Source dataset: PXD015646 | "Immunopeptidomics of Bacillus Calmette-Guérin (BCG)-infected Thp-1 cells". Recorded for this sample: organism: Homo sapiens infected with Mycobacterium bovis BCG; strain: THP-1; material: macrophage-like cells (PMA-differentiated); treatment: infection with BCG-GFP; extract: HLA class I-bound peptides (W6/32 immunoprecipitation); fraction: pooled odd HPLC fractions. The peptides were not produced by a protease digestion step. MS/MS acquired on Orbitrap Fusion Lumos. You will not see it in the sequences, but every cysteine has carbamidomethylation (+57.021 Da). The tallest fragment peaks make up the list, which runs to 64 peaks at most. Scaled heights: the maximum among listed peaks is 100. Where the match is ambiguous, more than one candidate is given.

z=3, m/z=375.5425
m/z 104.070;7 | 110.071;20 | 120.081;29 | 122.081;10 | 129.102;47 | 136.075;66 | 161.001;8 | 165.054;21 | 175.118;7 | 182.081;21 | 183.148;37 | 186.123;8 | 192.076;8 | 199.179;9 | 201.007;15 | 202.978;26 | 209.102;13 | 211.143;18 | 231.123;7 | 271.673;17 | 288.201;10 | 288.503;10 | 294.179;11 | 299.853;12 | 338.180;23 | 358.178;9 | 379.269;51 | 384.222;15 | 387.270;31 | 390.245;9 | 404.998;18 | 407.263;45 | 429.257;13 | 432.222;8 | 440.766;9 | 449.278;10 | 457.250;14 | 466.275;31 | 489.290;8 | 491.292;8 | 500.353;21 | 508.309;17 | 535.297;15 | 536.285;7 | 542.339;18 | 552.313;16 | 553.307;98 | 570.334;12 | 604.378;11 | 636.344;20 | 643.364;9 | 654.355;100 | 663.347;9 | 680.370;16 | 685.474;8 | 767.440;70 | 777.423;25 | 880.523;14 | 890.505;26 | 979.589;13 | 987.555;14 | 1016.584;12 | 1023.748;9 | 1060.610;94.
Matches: {"M(+15.99)PIITSKRY": "99%"}
Mods: oxidation on M1 | Precursor error: -0.3 ppm | Protein match: tRNA-splicing endonuclease subunit Sen2 (TSEN2, Q8NCE0) | Residues: 96-104 | Precursor neutral mass: 1123.606 Da | Order taken from the database: none
Peak identities:
654.355 y5
553.307 y4
767.440 y6
136.075 imm. Y
407.263 b4-CH4SO
466.275 y3
338.180 y2
182.081 y1
636.344 y5-H2O
508.309 b5-CH4SO
535.297 y4-H2O
384.222 y6 2+
880.523 y7
294.179 y7 3+
440.766 y7 2+
358.178 b3
489.290 y8 2+
536.285 y4-NH3